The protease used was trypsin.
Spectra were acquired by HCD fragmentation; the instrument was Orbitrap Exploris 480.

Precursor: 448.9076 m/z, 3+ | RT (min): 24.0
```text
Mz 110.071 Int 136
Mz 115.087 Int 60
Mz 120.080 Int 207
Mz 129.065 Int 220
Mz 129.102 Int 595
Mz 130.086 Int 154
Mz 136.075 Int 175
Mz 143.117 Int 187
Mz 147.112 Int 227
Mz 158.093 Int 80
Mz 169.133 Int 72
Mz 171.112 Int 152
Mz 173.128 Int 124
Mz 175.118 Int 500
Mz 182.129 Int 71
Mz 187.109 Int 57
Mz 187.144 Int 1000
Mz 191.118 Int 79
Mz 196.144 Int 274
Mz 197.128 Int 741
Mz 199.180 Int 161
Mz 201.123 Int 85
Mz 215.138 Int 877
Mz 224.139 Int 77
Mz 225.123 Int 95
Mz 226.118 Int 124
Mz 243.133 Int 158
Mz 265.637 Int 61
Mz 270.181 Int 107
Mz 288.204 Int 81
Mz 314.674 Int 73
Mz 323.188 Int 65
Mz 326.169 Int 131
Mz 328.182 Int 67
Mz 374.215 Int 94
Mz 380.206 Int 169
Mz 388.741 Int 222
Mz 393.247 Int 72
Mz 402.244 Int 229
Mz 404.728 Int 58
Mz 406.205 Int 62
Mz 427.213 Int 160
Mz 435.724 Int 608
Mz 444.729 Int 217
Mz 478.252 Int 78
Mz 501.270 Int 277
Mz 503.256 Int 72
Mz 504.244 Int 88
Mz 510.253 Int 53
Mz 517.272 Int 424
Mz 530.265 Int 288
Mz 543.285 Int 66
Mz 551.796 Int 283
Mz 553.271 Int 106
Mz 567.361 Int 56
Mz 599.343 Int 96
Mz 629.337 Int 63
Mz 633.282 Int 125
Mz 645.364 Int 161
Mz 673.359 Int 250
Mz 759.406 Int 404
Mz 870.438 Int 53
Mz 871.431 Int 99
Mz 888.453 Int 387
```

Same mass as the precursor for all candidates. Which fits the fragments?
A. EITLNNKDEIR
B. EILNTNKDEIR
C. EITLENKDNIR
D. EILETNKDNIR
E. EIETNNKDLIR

C, namely EITLENKDNIR.

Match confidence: very high, 99%
Assigned peaks: 215.138 [a2], 435.724 [y7-H2O²⁺], 175.118 [y1], 517.272 [y4], 759.406 [y6], 888.453 [y7], 551.796 [y9²⁺], 501.270 [y8²⁺], 402.244 [y3], 444.729 [y7²⁺], 380.206 [y6²⁺], 645.364 [y5], 243.133 [b2], 326.169 [b3-H2O], 871.431 [y7-NH3], 225.123 [b2-H2O], 288.204 [y2], 158.093 [y1-NH3], 314.674 [y5-NH3²⁺], 543.285 [y9-NH3²⁺], 323.188 [y5²⁺], 870.438 [y7-H2O]